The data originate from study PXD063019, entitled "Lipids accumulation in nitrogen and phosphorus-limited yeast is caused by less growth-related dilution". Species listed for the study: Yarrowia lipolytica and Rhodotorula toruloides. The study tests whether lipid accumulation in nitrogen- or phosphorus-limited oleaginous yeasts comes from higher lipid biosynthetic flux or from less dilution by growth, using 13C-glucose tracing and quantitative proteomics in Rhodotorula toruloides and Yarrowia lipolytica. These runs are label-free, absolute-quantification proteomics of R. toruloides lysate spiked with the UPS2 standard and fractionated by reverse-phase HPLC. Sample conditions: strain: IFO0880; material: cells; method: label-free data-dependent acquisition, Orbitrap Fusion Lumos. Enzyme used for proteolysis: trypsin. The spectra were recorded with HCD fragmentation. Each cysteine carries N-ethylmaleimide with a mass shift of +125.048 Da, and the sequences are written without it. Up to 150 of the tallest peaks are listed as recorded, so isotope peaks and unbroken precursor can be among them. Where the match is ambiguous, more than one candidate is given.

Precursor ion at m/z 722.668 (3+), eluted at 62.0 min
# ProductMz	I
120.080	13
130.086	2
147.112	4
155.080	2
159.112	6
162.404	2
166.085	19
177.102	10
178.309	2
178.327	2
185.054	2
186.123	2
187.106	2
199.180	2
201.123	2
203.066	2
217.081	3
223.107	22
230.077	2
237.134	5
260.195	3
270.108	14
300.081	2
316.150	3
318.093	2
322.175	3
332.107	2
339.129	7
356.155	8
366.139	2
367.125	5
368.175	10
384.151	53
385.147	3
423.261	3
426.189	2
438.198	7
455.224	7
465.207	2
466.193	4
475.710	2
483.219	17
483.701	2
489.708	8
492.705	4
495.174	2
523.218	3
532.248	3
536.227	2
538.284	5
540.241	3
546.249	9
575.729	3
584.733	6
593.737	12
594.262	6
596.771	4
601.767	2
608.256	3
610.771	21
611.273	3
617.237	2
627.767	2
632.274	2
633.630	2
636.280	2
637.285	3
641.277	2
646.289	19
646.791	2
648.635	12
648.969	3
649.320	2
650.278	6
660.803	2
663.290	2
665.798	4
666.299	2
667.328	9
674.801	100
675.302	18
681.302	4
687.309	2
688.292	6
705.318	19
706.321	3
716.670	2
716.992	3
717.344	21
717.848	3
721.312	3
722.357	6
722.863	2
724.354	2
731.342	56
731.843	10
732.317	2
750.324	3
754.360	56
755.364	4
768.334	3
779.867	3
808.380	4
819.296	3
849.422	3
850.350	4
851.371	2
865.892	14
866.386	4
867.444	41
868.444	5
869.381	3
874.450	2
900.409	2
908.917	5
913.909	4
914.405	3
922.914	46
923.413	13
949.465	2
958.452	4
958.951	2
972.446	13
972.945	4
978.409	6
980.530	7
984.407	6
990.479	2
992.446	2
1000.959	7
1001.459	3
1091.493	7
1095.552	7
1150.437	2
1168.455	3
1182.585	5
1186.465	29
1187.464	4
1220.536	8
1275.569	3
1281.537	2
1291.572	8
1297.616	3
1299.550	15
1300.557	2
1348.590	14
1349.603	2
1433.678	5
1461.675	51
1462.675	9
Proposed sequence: VHMPESSTDSDLLSEDYLK (confident)
Modifications: none
Molecular formula: C92H144N22O36S
Calculated mass: 2164.9834 Da
Matched intensity: 25%
Order not fixed by the main ion series: V1-H2, P4-S6
Peaks accounted for: 130.086 (y1-NH3), 147.112 (y1), 237.134 (b2), 260.195 (y2), 300.081 (int. DSD-H2O), 316.150 (int. SDL), 318.093 (int. DSD), 332.107 (int. SED), 368.175 (b3), 423.261 (y3), 426.189 (b8-H2O 2+), 483.701 (b9-H2O 2+), 492.705 (b9 2+), 495.174 (int. SEDY), 536.227 (b10 2+), 538.284 (y4), 584.733 (b11-H2O 2+), 593.737 (b11 2+), 617.237 (int. PESSTD), 641.277 (b12-H2O 2+), 650.278 (b12 2+), 663.290 (b6-H2O), 667.328 (y5), 681.302 (b6), 716.670 (precursor-H2O 3+), 716.992 (precursor-NH3 3+), 754.360 (y6), 755.364 (y6 isotope), 768.334 (b7), 851.371 (b8-H2O), 867.444 (y7), 868.444 (y7 isotope), 869.381 (b8), 980.530 (y8), 984.407 (b9), 1095.552 (y9), 1168.455 (b11-H2O), 1182.585 (y10), 1186.465 (b11), 1187.464 (b11 isotope), 1281.537 (b12-H2O), 1297.616 (y11), 1299.550 (b12), 1300.557 (b12 isotope)